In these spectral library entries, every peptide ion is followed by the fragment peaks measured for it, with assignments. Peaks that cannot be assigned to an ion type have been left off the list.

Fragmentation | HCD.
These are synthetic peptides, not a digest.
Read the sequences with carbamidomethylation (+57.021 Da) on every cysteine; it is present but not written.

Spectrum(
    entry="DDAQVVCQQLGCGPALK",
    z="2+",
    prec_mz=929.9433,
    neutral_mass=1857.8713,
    mzs=np.array([147.113,200.103,231.061,260.197,274.103,299.172,302.098,315.130,412.146,414.198,417.155,428.286,430.156,485.308,501.231,511.214,512.198,529.225,611.269,616.300,628.294,645.340,702.360,788.324,815.444,921.437,926.479,943.503,1044.444,1054.537,1071.563,1157.524,1231.592,1313.625,1330.661,1429.730]),
    intensities=np.array([81,135,127,88,41,50,253,59,101,51,45,133,655,260,91,70,125,733,46,50,247,146,611,57,294,46,70,218,70,86,221,85,999,51,941,276]),
    annotation=["y1","int. AQ","b2","y2","a3","int. AQV","b3","int. DAQ","b4-H2O","int. DAQV","int. CQQ","y4","b4","y5","a5","b5-H2O","b5-NH3","b5","b6-NH3","y11^2","b6","y6","y7","b7","y8","precursor-NH3^2","y9-NH3","y9","b9","y10-NH3","y10","b10","y11","y12-NH3","y12","y13"]
)
Conf.: confident